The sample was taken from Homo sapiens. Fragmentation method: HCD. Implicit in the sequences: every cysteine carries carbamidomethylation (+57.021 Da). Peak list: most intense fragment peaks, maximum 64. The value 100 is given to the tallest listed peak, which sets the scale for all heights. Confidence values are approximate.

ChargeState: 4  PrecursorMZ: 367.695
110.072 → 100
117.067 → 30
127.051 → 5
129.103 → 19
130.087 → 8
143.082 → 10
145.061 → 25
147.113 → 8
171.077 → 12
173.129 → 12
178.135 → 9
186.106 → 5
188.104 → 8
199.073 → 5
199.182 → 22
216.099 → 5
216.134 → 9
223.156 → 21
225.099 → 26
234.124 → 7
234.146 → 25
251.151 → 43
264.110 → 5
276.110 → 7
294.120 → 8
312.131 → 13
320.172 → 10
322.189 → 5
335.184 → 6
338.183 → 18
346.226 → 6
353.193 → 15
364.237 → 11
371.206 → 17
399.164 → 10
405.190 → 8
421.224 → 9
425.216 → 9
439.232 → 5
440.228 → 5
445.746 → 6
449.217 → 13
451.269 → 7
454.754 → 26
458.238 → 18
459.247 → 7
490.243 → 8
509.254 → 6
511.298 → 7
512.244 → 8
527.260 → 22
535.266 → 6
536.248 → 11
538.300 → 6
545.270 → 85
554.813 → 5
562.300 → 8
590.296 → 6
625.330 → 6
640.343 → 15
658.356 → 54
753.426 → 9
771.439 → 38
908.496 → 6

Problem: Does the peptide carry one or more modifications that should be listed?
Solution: No, there is none to report.

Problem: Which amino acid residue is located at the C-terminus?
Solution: Residue: lysine (K).

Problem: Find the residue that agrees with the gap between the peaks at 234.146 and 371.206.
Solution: It works out to 137.060, which fits histidine (H) (residue mass 137.059).

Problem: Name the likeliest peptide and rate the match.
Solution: GSNTSLHLLSSHSK (0.99)

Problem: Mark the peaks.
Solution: imm H at 110.07 | y5 at 545.27 | y6 at 658.36 | int(LH) at 251.15 | y7 at 771.44 | a2 at 117.07 | y8^2+ at 454.75 | int(SH) at 225.10 | y2 at 234.15 | b2 at 145.06 | y5-H2O at 527.26 | int(LH-CO) at 223.16 | y1-H2O at 129.10 | y4 at 458.24 | int(SLH) at 338.18 | y3 at 371.21 | y6-H2O at 640.34 | y3-H2O at 353.19 | int(SSH) at 312.13 | int(LHL) at 364.24 | int(SLH-H2O) at 320.17 | int(SSHS) at 399.16 | y2-H2O at 216.13 | int(LSSH) at 425.22 | y7-H2O at 753.43 | y1-NH3 at 130.09 | int(NT-CO) at 188.10 | y1 at 147.11 | int(SSH-H2O) at 294.12 | int(SLHL) at 451.27 | y9^2+ at 511.30 | y8-H2O^2+ at 445.75 | y8 at 908.50 | y3^2+ at 186.11 | int(NT) at 216.10 | b2-H2O at 127.05 | y10^2+ at 554.81 | int(TSLH) at 439.23 | y4-H2O at 440.23

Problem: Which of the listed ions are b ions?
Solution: b2.